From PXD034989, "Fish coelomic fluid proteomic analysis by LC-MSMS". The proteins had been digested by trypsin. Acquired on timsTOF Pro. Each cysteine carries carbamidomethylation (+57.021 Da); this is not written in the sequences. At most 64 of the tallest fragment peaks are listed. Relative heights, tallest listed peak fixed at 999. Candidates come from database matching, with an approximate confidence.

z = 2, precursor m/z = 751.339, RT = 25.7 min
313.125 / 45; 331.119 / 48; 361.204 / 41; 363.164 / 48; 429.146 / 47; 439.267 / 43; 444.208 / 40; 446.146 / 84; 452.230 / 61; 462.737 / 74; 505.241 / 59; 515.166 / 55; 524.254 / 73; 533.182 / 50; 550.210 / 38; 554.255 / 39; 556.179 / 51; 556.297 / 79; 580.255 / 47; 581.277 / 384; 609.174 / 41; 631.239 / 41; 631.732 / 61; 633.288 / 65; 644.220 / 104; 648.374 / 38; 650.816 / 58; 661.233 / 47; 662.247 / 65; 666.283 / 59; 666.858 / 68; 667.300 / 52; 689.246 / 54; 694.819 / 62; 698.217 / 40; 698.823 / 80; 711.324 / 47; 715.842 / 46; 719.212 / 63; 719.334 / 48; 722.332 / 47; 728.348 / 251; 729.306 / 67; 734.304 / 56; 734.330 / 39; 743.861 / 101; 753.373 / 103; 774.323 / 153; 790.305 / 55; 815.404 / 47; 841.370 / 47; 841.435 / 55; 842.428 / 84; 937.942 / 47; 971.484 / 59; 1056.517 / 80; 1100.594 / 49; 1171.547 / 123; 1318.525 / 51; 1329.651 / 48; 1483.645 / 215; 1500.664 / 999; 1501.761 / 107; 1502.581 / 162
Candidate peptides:
1. DSQDSQLFGPHDR: 0.99
Elemental formula: C62H92N20O24
Calculated mass: 1500.6593 Da
Explained intensity: 29%
Precursor neutral mass: 1500.663 Da
Order not fixed by the main ion series: D1-Q3, P10-R13
Identified fragments: {"581.28": "y5", "728.35": "y6", "774.32": "b7", "1171.55": "y10", "644.22": "b6-NH3", "446.15": "b4", "1056.52": "y9", "524.25": "y4", "515.17": "b5-H2O", "841.44": "y7", "533.18": "b5", "331.12": "b3", "661.23": "b6", "711.32": "y6-NH3", "444.21": "internal DSQL"}